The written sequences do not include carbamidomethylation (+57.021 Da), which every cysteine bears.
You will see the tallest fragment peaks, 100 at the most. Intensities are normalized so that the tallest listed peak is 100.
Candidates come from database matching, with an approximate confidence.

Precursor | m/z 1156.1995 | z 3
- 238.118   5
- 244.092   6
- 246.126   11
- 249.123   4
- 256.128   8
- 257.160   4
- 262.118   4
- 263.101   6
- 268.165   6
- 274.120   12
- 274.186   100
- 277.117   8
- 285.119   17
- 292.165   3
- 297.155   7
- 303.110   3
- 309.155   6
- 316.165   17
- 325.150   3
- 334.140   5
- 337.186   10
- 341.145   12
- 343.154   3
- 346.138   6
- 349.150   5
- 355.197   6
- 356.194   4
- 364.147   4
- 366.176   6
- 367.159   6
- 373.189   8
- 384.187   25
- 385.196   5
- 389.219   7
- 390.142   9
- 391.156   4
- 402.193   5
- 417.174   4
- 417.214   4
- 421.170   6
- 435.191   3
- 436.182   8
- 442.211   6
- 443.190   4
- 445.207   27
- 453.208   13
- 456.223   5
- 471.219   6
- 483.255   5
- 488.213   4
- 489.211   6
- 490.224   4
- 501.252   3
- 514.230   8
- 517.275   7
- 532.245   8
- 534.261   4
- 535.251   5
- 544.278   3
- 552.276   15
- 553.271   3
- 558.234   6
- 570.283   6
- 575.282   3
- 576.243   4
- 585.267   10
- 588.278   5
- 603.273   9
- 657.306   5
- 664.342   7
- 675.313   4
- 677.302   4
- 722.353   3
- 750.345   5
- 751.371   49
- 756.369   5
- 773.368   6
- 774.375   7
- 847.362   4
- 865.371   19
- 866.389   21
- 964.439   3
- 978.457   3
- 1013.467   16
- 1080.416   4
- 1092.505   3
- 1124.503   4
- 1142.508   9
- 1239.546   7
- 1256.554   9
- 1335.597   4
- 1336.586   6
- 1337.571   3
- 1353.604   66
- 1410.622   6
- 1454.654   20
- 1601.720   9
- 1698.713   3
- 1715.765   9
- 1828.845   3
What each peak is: 274.186 -> y2, 517.275 -> y4, 664.342 -> y5, 751.371 -> y6, 866.389 -> y7, 1013.467 -> y8, 1142.508 -> y9, 1256.554 -> y10, 1353.604 -> y11, 677.302 -> y11++, 1454.654 -> y12, 1601.720 -> y13, 1715.765 -> y14, 1828.845 -> y15, 402.193 -> b4, 774.375 -> b7, 257.160 -> y2-NH3, 1124.503 -> y9-H2O, 1335.597 -> y11-H2O, 1336.586 -> y11-NH3, 256.128 -> b3-H2O, 384.187 -> b4-H2O, 756.369 -> b7-H2O, 244.092 -> internal-NE, 249.123 -> internal-FT, 262.118 -> internal-NF, 263.101 -> internal-FD, 277.117 -> internal-FE, 316.165 -> internal-PAF, 334.140 -> internal-AFD, 341.145 -> internal-PNE, 346.138 -> internal-FES-H2O, 364.147 -> internal-FES, 373.189 -> internal-CVI, 421.170 -> internal-SAFD, 445.207 -> internal-PAFE, 488.213 -> internal-PNEF, 603.273 -> internal-PAFESA
Suggested sequence: SVSQCVIPAFESAFDLNFTPNEFDSFQDVR (probable) or SVSQCIVPAFESAFDLNFTPNEFDSFQDVR (outside chance)
Formula: C155H224N38O51S
Error: -1.6 ppm
Matched intensity: 59%
Backbone bonds with an ion: 15 of 29
Measured neutral mass: 3465.577 Da
Residues whose order the peaks leave open: S1-Q4, C5-I7, P8-D15, Q27-D28, V29-R30

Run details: Digestion: trypsin. Fragmentation mode: HCD.